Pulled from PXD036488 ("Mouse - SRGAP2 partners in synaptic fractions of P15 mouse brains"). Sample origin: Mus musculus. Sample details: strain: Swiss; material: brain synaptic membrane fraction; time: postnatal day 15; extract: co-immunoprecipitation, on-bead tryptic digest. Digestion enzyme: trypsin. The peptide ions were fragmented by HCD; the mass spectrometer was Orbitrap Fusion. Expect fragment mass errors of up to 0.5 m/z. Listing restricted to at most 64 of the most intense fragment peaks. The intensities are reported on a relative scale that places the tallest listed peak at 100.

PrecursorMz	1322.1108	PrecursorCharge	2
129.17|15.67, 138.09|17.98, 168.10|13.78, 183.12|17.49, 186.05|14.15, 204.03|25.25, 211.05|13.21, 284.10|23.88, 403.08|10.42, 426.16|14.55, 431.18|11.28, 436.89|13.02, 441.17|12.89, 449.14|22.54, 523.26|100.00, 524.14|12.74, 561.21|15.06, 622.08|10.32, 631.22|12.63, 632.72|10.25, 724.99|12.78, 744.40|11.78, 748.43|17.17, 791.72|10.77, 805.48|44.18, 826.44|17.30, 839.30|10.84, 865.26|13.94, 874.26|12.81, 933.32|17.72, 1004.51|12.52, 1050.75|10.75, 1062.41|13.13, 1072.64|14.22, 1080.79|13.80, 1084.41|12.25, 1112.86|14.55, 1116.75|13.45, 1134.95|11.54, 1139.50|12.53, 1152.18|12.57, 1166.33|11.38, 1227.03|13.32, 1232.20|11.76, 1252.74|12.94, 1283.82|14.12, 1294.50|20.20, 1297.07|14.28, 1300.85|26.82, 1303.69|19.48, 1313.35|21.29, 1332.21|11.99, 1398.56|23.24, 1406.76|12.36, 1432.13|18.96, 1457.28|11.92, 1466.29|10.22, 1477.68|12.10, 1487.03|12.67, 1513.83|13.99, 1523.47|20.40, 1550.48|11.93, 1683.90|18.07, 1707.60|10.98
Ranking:
- STLFLSTDAGDEDGGDSGLGPGAPPGPR (probable)
PTMs: none; Calculated mass: 2642.2096 Da; Matched intensity: 31%; Bond coverage: 8 of 27; Protein: SH3 and multiple ankyrin repeat domains protein 1 (Shank1, D3YZU1); Taxon: Mus musculus
Fragment assignments: y4 (426.16), y5 (523.26), y8 (748.43), y9 (805.48), y12 (1062.41), y16 (1406.76), b4 (449.14), b8 (865.26), b3-H2O (284.10), b4-H2O (431.18), b6-H2O (631.22), y19 or b18-H2O (1707.60), prec-H2O^2 (1313.35), y5 iso1 (524.14)